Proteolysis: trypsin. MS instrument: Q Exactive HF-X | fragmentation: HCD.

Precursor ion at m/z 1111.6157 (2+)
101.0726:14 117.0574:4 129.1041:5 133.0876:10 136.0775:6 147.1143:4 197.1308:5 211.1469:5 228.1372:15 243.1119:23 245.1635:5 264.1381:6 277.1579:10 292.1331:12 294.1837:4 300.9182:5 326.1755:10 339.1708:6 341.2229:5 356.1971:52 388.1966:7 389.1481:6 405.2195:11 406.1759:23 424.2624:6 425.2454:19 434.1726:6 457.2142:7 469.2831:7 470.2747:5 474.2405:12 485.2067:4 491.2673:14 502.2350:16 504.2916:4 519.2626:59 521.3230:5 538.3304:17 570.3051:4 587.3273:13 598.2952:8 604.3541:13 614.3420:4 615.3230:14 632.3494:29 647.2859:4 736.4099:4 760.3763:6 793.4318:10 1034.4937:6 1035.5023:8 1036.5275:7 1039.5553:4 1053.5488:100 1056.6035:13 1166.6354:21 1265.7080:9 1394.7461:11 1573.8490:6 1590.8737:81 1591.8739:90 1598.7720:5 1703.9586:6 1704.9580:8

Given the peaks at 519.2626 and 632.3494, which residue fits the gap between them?
gap=113.0868; residue=leucine or isoleucine (L/I); residue mass=113.0841

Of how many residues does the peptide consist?
Peptide length = 19 residues.

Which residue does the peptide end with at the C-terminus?
Lysine (K)

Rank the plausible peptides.
LNQYLPVEVIPYGSNQLFK
Posterior probability: 0.98

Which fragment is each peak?
y1 at 147.1143 | y2 at 294.1837 | y6 at 736.4099 | y7 at 793.4318 | y9 at 1053.5488 | y10 at 1166.6354 | y11 at 1265.7080 | y12 at 1394.7461 | y14 at 1590.8737 | y15 at 1703.9586 | b2 at 228.1372 | b3 at 356.1971 | b4 at 519.2626 | b5 at 632.3494 | b14 at 1573.8490 | y1-H2O at 129.1041 | y2-NH3 at 277.1579 | y9-NH3 at 1036.5275 | b3-NH3 at 339.1708 | b4-NH3 at 502.2350 | b5-H2O at 614.3420 | b5-NH3 at 615.3230 | b9-NH3 at 1039.5553 | a4 at 491.2673 | a5 at 604.3541 | internal PV at 197.1308 | internal LP at 211.1469 | internal NQ at 243.1119 | internal QY-CO at 264.1381 | internal QY at 292.1331 | internal PVE at 326.1755 | internal QYL at 405.2195 | internal NQY at 406.1759 | internal PVEV at 425.2454 | internal PVEVI at 538.3304 | internal PYGSNQ at 647.2859 | imm. Q at 101.0726 | imm. Y at 136.0775 | y14 13C at 1591.8739 | y15 13C at 1704.9580

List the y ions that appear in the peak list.
y1, y2, y6, y7, y9, y10, y11, y12, y14 and y15.

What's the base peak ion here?
It is y9 at m/z 1053.5488: the last 9 residues (PYGSNQLFK), charge 1+.

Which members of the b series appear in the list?
b2, b3, b4, b5 and b14.